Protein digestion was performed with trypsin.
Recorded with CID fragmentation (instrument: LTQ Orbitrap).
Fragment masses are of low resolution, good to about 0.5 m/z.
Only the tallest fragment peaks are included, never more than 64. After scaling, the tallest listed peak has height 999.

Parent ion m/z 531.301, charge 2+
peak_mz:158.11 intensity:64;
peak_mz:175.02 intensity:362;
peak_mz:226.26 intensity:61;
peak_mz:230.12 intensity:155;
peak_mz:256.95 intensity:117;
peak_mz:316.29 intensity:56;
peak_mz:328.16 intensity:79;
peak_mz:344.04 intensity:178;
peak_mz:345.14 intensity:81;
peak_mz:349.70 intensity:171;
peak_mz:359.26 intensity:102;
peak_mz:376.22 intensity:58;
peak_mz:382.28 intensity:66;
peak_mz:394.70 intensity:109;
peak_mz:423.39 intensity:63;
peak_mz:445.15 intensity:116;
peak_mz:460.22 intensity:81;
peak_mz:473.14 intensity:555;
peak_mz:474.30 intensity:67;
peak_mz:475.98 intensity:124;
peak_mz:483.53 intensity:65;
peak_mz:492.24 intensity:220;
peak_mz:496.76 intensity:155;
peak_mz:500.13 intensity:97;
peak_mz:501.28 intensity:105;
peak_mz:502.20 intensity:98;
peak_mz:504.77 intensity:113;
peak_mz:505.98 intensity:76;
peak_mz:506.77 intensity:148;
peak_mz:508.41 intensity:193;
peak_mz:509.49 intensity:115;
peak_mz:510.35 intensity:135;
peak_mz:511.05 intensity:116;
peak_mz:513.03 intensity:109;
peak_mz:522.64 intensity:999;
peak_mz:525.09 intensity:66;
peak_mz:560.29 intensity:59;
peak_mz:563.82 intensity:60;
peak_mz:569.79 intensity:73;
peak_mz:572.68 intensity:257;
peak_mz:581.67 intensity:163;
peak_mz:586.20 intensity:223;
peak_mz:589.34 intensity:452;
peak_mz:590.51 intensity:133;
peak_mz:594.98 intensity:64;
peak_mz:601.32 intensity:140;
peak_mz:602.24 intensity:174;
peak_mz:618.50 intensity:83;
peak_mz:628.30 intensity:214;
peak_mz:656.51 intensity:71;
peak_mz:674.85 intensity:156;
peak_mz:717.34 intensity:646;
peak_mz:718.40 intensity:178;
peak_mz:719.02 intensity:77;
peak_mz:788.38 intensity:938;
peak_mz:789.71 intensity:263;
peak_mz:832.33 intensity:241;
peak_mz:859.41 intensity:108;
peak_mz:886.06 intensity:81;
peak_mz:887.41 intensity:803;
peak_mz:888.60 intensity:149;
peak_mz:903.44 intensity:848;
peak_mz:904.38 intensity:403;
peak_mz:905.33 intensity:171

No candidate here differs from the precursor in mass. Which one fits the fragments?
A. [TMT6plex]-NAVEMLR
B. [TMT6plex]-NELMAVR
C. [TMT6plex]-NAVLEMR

Chosen: B ([TMT6plex]-NELMAVR).

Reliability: high
What each peak is: 158.11 y1-17, 175.02 y1, 316.29 a1, 328.16 y3-17, 344.04 b1, 345.14 y3, 445.15 a2, 473.14 b2, 474.30 b2 isotope, 522.64 parent-18^2, 586.20 b3, 589.34 y5, 590.51 y5 isotope, 717.34 b4, 788.38 b5, 859.41 a6, 887.41 b6, 888.60 b6 isotope